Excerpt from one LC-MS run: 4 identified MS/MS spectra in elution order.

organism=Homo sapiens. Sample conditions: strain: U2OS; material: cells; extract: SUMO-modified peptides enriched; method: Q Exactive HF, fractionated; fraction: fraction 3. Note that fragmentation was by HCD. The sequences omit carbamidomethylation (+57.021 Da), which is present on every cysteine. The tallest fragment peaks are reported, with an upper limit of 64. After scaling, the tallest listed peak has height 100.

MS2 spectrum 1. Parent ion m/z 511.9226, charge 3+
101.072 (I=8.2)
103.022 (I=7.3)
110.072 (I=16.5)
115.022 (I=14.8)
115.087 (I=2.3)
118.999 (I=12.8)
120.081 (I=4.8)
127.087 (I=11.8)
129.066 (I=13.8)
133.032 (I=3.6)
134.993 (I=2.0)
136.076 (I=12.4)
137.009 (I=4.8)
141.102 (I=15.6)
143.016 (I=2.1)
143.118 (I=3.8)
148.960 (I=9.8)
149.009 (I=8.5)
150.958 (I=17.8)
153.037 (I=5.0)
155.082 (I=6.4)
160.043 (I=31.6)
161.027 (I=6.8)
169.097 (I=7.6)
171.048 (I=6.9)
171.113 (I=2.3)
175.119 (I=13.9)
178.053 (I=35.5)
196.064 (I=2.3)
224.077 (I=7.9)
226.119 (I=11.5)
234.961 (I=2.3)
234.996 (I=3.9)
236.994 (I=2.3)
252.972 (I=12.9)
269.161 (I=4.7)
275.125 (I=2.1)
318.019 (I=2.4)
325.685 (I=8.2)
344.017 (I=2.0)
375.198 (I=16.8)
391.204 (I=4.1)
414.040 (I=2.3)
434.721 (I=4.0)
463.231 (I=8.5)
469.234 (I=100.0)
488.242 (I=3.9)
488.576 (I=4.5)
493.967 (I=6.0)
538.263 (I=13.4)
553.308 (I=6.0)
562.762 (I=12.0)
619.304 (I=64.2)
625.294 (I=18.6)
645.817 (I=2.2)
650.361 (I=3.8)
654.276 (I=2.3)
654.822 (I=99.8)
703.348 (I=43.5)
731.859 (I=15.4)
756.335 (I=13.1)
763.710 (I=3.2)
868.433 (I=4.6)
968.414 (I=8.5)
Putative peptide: AGPALRPDMSYAER, 99%
Assigned peaks: a2 = 101.072, GP-CO internal = 127.087, b2 = 129.066, Imm-Y = 136.076, PA-CO internal = 141.102, GP internal = 155.082, PA internal = 169.097, y1 = 175.119, b3 = 226.119, y3 = 375.198, y12(3+) = 469.234, y13(3+) = 488.242, y13(3+) 13C = 488.576, y4 = 538.263, y9(2+) = 562.762, y10(2+) = 619.304, y5 = 625.294, y11-H2O(2+) = 645.817, PALRPD internal = 650.361, y11(2+) = 654.822, y12(2+) = 703.348, y13(2+) = 731.859, y6 = 756.335, y8 = 968.414

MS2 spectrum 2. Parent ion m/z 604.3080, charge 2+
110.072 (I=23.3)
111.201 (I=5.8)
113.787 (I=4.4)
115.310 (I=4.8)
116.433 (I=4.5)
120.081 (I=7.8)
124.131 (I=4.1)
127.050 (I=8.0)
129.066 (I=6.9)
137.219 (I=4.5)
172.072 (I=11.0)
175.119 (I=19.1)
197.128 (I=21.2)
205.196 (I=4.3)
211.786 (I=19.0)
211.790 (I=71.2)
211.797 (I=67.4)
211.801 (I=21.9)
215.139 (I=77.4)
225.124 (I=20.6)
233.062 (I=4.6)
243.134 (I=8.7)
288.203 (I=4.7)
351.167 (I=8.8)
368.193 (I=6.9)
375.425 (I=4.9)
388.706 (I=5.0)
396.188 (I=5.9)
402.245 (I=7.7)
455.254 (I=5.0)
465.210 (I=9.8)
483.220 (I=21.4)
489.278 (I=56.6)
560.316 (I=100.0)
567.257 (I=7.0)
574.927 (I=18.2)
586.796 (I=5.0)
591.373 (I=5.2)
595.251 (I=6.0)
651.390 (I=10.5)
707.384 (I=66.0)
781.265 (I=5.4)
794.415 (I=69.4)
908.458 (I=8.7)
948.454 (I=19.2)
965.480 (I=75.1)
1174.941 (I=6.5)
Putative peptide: ELGNSFASNIR, 99%
Assigned peaks: Imm-F = 120.081, GN internal = 172.072, y1 = 175.119, a2 = 215.139, b2-H2O = 225.124, b2 = 243.134, y2 = 288.203, y7-H2O(2+) = 388.706, b4-H2O = 396.188, y3 = 402.245, b5-H2O = 483.220, y4 = 489.278, y5 = 560.316, y6 = 707.384, y7 = 794.415, y8 = 908.458, y9-NH3 = 948.454, y9 = 965.480

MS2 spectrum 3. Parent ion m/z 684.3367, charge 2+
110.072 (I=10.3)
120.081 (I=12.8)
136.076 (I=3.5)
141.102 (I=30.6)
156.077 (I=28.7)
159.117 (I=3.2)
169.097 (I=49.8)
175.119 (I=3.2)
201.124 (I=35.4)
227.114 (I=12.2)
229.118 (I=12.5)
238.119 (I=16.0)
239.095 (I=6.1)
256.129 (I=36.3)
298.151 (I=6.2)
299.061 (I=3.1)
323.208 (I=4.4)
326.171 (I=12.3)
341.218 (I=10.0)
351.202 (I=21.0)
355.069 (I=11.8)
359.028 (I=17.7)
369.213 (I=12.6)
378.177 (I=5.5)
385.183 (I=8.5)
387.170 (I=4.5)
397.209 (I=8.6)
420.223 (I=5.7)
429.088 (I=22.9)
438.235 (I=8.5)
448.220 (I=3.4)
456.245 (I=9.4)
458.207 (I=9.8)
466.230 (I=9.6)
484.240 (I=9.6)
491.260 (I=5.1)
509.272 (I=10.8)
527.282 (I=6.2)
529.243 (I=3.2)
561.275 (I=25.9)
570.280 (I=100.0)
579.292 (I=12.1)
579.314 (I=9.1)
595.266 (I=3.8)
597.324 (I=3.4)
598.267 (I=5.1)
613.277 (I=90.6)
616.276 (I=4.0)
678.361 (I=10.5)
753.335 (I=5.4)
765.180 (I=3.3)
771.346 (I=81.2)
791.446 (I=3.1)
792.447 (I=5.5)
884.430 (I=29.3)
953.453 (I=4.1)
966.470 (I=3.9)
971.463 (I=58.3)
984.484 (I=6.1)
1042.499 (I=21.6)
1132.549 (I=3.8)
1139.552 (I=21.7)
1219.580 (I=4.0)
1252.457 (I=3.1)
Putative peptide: DLPASLSAPMSAAH, 99%
Assigned peaks: Imm-H = 110.072, PA-CO internal = 141.102, y1 = 156.077, PA internal = 169.097, a2 = 201.124, y2 = 227.114, b2 = 229.118, PAS-H2O internal = 238.119, PAS internal = 256.129, y3 = 298.151, b3 = 326.171, a4 = 369.213, y4 = 385.183, SAPM internal = 387.170, b4 = 397.209, a5 = 456.245, PMSAA internal = 458.207, b5-H2O = 466.230, b5 = 484.240, PASLSA internal = 527.282, y12-H2O(2+) = 561.275, y12(2+) = 570.280, b6-H2O = 579.314, y6-H2O = 595.266, b6 = 597.324, y6 = 613.277, y8-H2O = 753.335, y8 = 771.346, y9 = 884.430, y10-H2O = 953.453, y10 = 971.463, y11 = 1042.499, y12 = 1139.552

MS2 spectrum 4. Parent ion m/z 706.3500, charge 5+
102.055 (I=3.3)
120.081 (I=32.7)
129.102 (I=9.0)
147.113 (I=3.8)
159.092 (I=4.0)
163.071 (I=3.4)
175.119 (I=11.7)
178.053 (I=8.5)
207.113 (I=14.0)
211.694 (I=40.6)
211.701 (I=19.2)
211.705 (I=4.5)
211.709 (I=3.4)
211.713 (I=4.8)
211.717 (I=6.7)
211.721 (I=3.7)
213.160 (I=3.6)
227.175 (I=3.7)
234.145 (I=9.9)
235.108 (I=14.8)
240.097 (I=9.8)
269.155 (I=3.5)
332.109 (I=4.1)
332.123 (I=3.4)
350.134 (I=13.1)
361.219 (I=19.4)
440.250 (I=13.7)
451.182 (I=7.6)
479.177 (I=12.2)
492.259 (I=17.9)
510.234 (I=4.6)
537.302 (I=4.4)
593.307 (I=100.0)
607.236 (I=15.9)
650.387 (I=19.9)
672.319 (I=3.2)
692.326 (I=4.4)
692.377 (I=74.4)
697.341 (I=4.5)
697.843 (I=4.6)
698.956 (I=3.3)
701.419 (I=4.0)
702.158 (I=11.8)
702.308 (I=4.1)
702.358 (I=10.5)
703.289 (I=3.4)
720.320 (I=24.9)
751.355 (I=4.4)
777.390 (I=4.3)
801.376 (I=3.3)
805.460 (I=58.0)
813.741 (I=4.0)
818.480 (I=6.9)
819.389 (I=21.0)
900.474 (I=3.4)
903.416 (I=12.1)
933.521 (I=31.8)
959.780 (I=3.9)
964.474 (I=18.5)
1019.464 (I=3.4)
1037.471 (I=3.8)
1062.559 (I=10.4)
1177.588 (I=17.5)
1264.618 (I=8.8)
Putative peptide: AAGAGGALHPHHAAGGLHFDDRFSDEQLVTMSVR, 90%
Assigned peaks: Imm-E = 102.055, Imm-F = 120.081, y1 = 175.119, FS-CO internal = 207.113, LV internal = 213.160, FS internal = 235.108, SDE internal = 332.109, FSD-H2O internal = 332.123, FSD internal = 350.134, y3 = 361.219, FSDE internal = 479.177, y4 = 492.259, y5 = 593.307, y6 = 692.377, y12-H2O(2+) = 697.341, y12-H2O(2+) 13C = 697.843, y7 = 805.460, y8 = 933.521, y9 = 1062.559, y10 = 1177.588, y11 = 1264.618